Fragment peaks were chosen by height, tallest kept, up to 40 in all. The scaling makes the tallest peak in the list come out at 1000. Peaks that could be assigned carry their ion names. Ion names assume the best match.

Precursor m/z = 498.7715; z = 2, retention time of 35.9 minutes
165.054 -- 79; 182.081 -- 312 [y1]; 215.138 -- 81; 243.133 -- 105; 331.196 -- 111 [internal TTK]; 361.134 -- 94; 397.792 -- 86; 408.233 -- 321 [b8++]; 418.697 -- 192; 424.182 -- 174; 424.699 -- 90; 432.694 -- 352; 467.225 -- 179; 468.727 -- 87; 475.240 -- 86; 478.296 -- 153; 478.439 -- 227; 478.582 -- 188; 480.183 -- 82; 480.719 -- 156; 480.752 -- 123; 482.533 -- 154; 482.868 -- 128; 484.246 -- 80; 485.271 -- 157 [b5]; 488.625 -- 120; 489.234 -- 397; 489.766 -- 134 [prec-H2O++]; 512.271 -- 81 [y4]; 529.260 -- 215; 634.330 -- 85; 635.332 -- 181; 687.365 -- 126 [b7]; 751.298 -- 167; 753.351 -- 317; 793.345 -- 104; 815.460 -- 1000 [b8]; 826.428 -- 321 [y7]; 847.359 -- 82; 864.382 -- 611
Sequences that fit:
#1 AVSQVTTKY | 95%
PTMs: none; Matched intensity: 33%; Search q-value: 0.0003; Source protein: Beta-1,4 N-acetylgalactosaminyltransferase 1 (B4GALNT1, Q00973); Protein's organism: Homo sapiens; Precursor neutral mass: 995.528 Da
Looks chimeric with: IESHPDNAL (2+, m/z 498.24): 243.133 [b2]; 467.225 [b4]; 529.260 [y5]; 753.351 [y7]; 793.345 [b7]; 864.382 [b8]

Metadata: Material from Homo sapiens was analysed. Sample conditions: material: tumor tissue; clinical group: clear cell renal cell carcinoma; extract: HLA class I peptides (W6/32 immunoprecipitation). The peptides were measured without protease digestion. Data were collected with CID fragmentation on LTQ Orbitrap.